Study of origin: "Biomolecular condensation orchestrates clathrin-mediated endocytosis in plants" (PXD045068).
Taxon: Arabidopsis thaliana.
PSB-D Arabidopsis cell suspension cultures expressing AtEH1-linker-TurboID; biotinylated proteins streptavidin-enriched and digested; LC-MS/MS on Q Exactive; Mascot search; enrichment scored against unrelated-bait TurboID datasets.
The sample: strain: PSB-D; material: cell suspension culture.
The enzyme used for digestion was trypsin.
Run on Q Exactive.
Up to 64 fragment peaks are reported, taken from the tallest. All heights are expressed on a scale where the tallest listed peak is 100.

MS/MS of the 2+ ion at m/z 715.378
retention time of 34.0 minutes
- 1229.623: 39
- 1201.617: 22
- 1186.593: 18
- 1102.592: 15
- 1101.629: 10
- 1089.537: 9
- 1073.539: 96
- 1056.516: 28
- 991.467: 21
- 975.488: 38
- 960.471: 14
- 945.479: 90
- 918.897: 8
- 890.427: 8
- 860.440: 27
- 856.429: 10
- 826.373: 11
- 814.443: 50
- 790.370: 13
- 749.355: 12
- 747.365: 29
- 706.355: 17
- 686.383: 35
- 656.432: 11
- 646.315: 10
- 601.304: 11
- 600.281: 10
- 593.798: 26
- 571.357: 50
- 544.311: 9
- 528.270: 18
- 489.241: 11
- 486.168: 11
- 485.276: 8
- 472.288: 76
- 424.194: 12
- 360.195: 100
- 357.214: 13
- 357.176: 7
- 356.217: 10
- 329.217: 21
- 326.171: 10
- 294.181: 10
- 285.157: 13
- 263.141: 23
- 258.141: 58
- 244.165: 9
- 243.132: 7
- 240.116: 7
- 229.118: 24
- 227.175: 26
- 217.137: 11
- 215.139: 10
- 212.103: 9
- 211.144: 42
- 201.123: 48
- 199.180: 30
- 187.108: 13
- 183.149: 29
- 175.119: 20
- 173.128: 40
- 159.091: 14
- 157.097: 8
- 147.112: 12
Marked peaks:
| m/z | ion |
|---|---|
| 175.119 | y1 +R |
| 472.288 | y4 +PSL |
| 571.357 | y5 +V |
| 686.383 | y6 +D |
| 814.443 | y7 +Q |
| 945.479 | y8 +M |
| 1073.539 | y9 +Q |
| 1229.623 | y11 +GV |
| 201.123 | b2 +SL |
| 258.141 | b3 +G |
| 357.214 | b4 +V |
| 485.276 | b5 +Q |
| 1056.516 | y9-NH3 |
| 528.270 | y9-H2O 2+ |
| 173.128 | a2 |
| 329.217 | a4 |
| 157.097 | int(GV) |
| 285.157 | int(GVQ) |
Candidate: SLGVQMQDVPSLR, 99%
Share of listed intensity explained: 47% | Bonds covered: 9 of 12 | Precursor neutral mass: 1428.741 Da | Residues the ladder does not order: S1-L2, P10-L12